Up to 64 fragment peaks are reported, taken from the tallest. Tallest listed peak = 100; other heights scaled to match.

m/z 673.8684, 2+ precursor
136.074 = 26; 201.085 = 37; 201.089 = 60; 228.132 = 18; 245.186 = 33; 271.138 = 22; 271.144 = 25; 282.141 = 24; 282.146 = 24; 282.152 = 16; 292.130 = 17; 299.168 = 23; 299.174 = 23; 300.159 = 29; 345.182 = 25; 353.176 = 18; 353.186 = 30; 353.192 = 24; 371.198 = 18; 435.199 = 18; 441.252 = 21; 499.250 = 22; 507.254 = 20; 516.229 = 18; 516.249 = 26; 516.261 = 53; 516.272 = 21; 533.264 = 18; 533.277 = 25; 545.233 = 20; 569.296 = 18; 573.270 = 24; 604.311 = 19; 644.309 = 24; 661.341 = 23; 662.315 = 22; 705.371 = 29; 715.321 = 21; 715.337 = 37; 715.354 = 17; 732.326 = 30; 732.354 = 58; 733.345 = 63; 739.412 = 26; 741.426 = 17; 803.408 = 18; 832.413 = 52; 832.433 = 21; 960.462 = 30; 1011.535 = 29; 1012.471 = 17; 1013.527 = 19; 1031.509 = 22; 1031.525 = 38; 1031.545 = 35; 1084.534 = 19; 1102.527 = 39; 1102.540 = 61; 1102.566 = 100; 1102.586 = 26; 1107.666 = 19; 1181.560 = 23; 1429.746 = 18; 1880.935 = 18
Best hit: EAVAYGAAVQAAIL
Estimated probability: 0.99
Competing matches: none close
PTMs: none | Calculated mass: 1345.7242 Da | Cleavages seen: 9 of 13 | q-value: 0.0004
Matched peaks:
136.074 = 26 "immonium Y"; 201.085 = 37 "b2"; 201.089 = 60 "unassigned"; 228.132 = 18 "unassigned"; 245.186 = 33 "y2"; 271.138 = 22 "internal QAA"; 271.144 = 25 "unassigned"; 282.141 = 24 "unassigned"; 282.146 = 24 "b3-H2O"; 282.152 = 16 "unassigned"; 292.130 = 17 "unassigned"; 299.168 = 23 "internal AVQ"; 299.174 = 23 "unassigned"; 300.159 = 29 "b3"; 345.182 = 25 "unassigned"; 353.176 = 18 "unassigned"; 353.186 = 30 "b4-H2O"; 353.192 = 24 "unassigned"; 371.198 = 18 "b4"; 435.199 = 18 "unassigned"; 441.252 = 21 "unassigned"; 499.250 = 22 "unassigned"; 507.254 = 20 "unassigned"; 516.229 = 18 "unassigned"; 516.249 = 26 "b5-H2O"; 516.261 = 53 "unassigned"; 516.272 = 21 "unassigned"; 533.264 = 18 "unassigned"; 533.277 = 25 "unassigned"; 545.233 = 20 "unassigned"; 569.296 = 18 "unassigned"; 573.270 = 24 "b6-H2O"; 604.311 = 19 "unassigned"; 644.309 = 24 "b7-H2O"; 661.341 = 23 "unassigned"; 662.315 = 22 "b7"; 705.371 = 29 "unassigned"; 715.321 = 21 "unassigned"; 715.337 = 37 "b8-H2O"; 715.354 = 17 "unassigned"; 732.326 = 30 "unassigned"; 732.354 = 58 "unassigned"; 733.345 = 63 "b8"; 739.412 = 26 "unassigned"; 741.426 = 17 "unassigned"; 803.408 = 18 "unassigned"; 832.413 = 52 "b9"; 832.433 = 21 "unassigned"; 960.462 = 30 "b10"; 1011.535 = 29 "unassigned"; 1012.471 = 17 "unassigned"; 1013.527 = 19 "unassigned"; 1031.509 = 22 "b11"; 1031.525 = 38 "unassigned"; 1031.545 = 35 "unassigned"; 1084.534 = 19 "b12-H2O"; 1102.527 = 39 "unassigned"; 1102.540 = 61 "b12"; 1102.566 = 100 "unassigned"; 1102.586 = 26 "unassigned"; 1107.666 = 19 "unassigned"; 1181.560 = 23 "unassigned"; 1429.746 = 18 "unassigned"; 1880.935 = 18 "unassigned"

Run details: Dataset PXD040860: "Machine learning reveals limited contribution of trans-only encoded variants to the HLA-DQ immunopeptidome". Sample organism: Homo sapiens. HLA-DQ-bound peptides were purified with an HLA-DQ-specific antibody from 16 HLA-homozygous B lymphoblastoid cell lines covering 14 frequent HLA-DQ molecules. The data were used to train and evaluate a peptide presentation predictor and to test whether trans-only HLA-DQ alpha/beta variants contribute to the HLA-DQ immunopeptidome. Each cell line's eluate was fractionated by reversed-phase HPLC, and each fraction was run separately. The sample: run type: fraction series; strain: IHW09090; material: HLA-homozygous B lymphoblastoid cells; medium: RPMI with 15% fetal bovine serum and sodium pyruvate; extract: HLA-DQ-bound peptides (SPVL3 antibody affinity eluate); fraction: RP-HPLC fraction 23. Peptides analyzed as is, no protease digest. The data come from TripleTOF 5600.